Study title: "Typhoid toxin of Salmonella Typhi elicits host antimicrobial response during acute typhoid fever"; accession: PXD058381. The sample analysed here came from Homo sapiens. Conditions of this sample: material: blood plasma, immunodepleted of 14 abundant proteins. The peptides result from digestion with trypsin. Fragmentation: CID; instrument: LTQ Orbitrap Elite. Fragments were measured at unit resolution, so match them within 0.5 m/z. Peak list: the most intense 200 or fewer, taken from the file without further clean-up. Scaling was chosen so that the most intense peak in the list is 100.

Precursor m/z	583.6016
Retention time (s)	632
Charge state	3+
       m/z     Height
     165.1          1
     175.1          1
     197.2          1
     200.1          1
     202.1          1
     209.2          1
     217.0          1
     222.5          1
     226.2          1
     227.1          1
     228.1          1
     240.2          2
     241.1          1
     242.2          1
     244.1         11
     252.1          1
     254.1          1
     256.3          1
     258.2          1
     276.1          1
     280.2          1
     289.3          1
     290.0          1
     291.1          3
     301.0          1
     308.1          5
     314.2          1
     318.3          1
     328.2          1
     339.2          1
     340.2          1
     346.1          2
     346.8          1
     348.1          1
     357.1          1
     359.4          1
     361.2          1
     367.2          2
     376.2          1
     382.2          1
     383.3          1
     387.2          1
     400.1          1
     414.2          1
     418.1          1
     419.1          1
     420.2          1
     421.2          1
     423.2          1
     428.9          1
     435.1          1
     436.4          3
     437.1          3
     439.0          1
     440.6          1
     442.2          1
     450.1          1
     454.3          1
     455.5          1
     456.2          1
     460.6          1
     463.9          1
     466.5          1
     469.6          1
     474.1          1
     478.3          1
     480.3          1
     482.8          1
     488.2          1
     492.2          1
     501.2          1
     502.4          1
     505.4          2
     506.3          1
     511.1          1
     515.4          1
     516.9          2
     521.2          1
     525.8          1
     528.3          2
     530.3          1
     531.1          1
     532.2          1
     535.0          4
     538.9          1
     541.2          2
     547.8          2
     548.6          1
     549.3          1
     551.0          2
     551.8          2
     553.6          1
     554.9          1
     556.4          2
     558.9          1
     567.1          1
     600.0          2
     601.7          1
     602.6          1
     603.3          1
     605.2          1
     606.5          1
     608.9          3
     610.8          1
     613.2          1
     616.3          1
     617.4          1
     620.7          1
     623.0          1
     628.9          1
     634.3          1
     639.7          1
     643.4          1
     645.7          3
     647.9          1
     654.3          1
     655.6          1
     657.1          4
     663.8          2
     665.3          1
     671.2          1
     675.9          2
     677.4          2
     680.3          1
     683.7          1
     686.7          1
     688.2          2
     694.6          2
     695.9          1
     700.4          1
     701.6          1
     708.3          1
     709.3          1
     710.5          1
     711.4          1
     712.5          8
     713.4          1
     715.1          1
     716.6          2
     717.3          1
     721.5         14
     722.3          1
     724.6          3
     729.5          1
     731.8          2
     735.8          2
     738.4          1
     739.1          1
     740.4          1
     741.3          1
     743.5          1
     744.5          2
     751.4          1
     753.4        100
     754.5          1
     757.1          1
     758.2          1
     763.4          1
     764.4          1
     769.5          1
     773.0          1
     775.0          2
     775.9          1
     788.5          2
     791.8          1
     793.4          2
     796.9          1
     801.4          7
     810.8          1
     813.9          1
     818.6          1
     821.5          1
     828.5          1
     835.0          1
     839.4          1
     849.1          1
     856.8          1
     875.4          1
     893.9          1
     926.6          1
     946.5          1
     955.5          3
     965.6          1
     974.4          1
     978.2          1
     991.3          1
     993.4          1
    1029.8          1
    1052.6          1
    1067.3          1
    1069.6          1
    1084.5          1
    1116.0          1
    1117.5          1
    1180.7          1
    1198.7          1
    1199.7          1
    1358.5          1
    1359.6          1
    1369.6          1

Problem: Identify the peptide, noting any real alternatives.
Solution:
* FC[Carbamidomethyl]ENPDEVKRDDPK (0.99)

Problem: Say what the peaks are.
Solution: 244.1 y2; 308.1 b2; 437.1 b3; 600.0 y10^2; 657.1 y11^2; 712.5 y12-H2O^2; 721.5 y12^2; 753.4 b12^2; 801.4 y13^2

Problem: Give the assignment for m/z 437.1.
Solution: m/z 437.1 = b3; the first 3 residues (FCE), charge 1+.

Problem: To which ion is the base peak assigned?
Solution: Assignment for m/z 753.4: b12^2, i.e. the first 12 residues (FCENPDEVKRDD), charge 2+.

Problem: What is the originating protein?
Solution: Coagulation factor V (F5, P12259), residues 566 to 579.